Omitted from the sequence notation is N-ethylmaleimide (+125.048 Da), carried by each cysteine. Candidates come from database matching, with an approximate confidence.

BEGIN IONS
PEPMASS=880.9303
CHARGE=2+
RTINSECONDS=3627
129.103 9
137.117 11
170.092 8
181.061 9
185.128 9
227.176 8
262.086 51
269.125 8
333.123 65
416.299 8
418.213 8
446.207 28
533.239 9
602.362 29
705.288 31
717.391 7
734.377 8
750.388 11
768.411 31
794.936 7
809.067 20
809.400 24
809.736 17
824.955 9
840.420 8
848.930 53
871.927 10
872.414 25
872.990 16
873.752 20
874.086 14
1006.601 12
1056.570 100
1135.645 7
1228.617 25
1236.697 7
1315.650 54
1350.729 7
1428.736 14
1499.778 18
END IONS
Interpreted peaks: y9 at 1056.570, b3 at 333.123, y12 at 1315.650, p-CH4SO++ at 848.930, b2 at 262.086, b7 at 705.288, y5 at 602.362, b4 at 446.207, y11 at 1228.617, p-NH3++ at 872.414, y14 at 1499.778, y13 at 1428.736, y14++ at 750.388, p-H2O++ at 871.927, y1-H2O at 129.103, AL internal at 185.128, b5 at 533.239, b3-CH4SO at 269.125, y3 at 416.299, a4 at 418.213, y6 at 717.391
Plausible peptides:
#1 NM[+15.9949]ALSGDPELDGEIRK: high
Formula: C72H121N21O28S
Precursor error: +2.8 ppm
Matched intensity: 70%
Protein match: AT28824p (Pgm2a, Q86NU8)
Position in protein: 33-48
Taxon: Drosophila melanogaster
Observed mass: 1759.846 Da
Stretches of unproven order: N1-M2, G6-D7, P8-L10, G12-E13, I14-K16

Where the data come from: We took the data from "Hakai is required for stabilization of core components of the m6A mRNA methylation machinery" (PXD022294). Biological source: Drosophila melanogaster. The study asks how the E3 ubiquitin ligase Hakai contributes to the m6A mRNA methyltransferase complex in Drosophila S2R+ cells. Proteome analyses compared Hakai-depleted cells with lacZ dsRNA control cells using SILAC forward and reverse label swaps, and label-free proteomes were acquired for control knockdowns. Sample details: strain: S2R+; material: cells; silac mix: Hakai knockdown (heavy) vs lacZ control knockdown (light), forward. Digest: trypsin. The fragmentation method was HCD, and the measurements were made on Q Exactive Plus.